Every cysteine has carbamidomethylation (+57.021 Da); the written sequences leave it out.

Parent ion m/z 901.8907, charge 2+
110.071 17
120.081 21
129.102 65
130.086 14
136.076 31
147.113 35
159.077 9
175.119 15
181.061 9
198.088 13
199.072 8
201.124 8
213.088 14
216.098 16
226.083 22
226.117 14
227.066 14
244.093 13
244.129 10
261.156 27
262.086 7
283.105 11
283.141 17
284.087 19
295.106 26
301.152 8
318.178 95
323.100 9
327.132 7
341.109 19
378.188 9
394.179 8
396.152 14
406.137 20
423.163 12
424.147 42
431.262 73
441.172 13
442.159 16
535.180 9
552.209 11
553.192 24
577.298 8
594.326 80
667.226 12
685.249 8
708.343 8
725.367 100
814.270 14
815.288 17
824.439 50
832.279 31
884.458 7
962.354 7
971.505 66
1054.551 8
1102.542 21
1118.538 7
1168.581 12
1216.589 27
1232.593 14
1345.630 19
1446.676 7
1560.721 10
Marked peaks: -
Candidate sequences: unidentified
Measured neutral mass: 1801.767 Da

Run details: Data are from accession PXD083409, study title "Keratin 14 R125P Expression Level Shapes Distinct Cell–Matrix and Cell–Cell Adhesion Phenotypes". Taxonomy: Homo sapiens. Sample conditions: material: integrin adhesion complexes from keratinocytes; time: 72 h culture; extract: DTBP-crosslinked integrin adhesion complex isolation, in-gel trypsin digestion. Protease: trypsin. Instrument = Q Exactive HF.